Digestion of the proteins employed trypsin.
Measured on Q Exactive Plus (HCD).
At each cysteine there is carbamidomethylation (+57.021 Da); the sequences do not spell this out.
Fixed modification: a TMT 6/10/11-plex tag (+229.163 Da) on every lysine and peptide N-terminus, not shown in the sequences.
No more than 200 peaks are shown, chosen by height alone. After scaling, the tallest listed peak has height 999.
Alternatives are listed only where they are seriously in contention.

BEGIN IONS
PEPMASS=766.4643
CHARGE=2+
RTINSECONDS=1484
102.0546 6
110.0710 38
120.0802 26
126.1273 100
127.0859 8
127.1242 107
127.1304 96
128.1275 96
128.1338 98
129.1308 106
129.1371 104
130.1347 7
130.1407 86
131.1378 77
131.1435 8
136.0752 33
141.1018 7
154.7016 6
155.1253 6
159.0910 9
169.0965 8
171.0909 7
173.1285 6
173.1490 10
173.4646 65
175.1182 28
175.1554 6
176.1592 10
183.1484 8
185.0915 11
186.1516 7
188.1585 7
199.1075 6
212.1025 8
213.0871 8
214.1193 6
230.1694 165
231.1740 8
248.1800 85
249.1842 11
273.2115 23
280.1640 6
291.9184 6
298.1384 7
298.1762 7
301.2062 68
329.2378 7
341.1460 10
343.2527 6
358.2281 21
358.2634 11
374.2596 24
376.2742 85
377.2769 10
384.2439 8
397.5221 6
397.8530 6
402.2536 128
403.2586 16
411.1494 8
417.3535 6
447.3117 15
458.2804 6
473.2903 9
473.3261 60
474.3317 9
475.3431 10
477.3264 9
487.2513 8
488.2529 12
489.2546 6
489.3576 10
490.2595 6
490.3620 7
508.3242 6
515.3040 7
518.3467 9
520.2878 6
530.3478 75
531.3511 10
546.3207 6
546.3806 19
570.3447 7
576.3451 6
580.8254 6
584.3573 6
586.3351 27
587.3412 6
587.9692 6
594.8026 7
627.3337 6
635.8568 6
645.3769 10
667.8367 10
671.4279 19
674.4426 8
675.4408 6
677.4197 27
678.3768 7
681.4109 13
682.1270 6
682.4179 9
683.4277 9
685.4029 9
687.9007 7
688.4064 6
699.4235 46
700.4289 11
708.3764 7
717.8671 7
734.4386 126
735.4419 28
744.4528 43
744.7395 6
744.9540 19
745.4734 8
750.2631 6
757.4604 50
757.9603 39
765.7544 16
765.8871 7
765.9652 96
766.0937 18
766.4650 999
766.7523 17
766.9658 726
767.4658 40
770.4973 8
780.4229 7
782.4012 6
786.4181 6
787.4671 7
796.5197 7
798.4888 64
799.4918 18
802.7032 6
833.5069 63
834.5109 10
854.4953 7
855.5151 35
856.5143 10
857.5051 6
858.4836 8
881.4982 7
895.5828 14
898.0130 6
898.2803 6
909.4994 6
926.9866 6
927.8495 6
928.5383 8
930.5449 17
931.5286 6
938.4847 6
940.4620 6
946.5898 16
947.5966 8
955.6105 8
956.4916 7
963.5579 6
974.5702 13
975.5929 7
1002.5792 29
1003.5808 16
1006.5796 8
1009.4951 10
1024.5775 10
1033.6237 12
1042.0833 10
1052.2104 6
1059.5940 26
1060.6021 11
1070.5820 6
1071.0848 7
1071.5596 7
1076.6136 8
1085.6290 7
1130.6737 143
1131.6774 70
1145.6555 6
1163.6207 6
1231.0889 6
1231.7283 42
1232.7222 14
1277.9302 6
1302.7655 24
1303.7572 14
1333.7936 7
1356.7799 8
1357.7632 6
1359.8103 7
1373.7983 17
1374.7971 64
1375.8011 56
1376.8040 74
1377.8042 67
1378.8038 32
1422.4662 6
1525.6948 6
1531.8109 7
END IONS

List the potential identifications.
ATPSLVGFGPK - near certain

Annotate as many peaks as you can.
y1	376.2742
y2	473.3261
y3	530.3478
y4	677.4197
y5	734.4386
y6	833.5069
y7	946.5898
y8	1033.6237
y9	1130.6737
y10	1231.7283
b1	301.2062
b2	402.2536
b4	586.3351
b5	699.4235
b6	798.4888
b7	855.5151
b8	1002.5792
b9	1059.5940
y1-H2O	358.2634
b2-H2O	384.2439
b5-H2O	681.4109
a1	273.2115
a2	374.2596
a5	671.4279
a6	770.4973
precursor-H2O²⁺	757.4604
precursor²⁺	766.4650
int PS	185.0915
int TP	199.1075
int PSL-H2O	280.1640
int PSL	298.1762
imm F	120.0802
cleaved tag	230.1694
reporter ion	126.1273
reporter ion	127.1242
reporter ion	127.1304
reporter ion	128.1275
reporter ion	128.1338
reporter ion	129.1308
reporter ion	129.1371
reporter ion	130.1347
reporter ion	130.1407
reporter ion	131.1378
reporter ion	131.1435
cleaved tag M+1	231.1740
y1 M+1	377.2769
b2 M+1	403.2586
y2 M+1	474.3317
y3 M+1	531.3511
b4 M+1	587.3412
b5-H2O M+1	682.4179
b5 M+1	700.4289
y5 M+1	735.4419
precursor-H2O²⁺ M+1	757.9603
precursor²⁺ M+1	766.9658
precursor²⁺ M+2	767.4658
b6 M+1	799.4918
y6 M+1	834.5109
b7 M+1	856.5143
y7 M+1	947.5966
b8 M+1	1003.5808
b9 M+1	1060.6021
y9 M+1	1131.6774
y10 M+1	1232.7222

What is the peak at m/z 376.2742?
m/z 376.2742 corresponds to y1, i.e. the last residue (K), charge 1+.

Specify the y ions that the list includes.
y1, y2, y3, y4, y5, y6, y7, y8, y9 and y10.

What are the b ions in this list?
b1, b2, b4, b5, b6, b7, b8 and b9.